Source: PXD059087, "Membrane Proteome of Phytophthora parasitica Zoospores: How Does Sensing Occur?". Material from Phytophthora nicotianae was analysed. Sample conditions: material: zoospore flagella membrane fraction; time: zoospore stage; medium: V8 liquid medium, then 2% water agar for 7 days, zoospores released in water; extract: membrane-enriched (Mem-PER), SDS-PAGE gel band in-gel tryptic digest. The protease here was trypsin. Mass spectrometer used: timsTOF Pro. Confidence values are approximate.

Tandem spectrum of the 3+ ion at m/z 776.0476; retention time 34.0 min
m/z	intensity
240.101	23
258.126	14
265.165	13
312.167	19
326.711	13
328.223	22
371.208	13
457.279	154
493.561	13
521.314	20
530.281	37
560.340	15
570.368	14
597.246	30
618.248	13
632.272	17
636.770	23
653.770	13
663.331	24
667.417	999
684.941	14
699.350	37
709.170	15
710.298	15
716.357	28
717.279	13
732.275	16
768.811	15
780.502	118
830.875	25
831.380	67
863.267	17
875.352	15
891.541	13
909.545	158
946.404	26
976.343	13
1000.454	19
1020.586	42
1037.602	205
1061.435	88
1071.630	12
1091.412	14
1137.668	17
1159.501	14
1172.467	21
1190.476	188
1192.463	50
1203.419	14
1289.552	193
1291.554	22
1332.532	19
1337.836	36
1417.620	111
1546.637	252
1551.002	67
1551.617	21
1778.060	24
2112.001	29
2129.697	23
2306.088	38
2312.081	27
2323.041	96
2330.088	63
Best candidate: TLISDDADDDEVQEIPLPNVK - near certain
Modified residues: none | Elemental formula: C99H160N24O40 | Monoisotopic mass: 2325.1224 Da | Mass error: -0.6 ppm | Matched intensity: 73% | Cleavages seen: 14 of 20 | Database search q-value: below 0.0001 | Order taken from the database: T1-L2, S4-D5, D6-A7, P18-K21
Annotation:
328.223  b(3)
457.279  y(4)
521.314  internal PLPNV
530.281  b(5)
570.368  y(5)
667.417  y(6)
716.357  b(7)
780.502  y(7)
831.380  b(8)
891.541  y(8)-H2O
909.545  y(8)
946.404  b(9)
1020.586  y(9)-NH3
1037.602  y(9)
1061.435  b(10)
1172.467  b(11)-H2O
1190.476  b(11)
1289.552  b(12)
1417.620  b(13)
1546.637  b(14)
2112.001  y(19)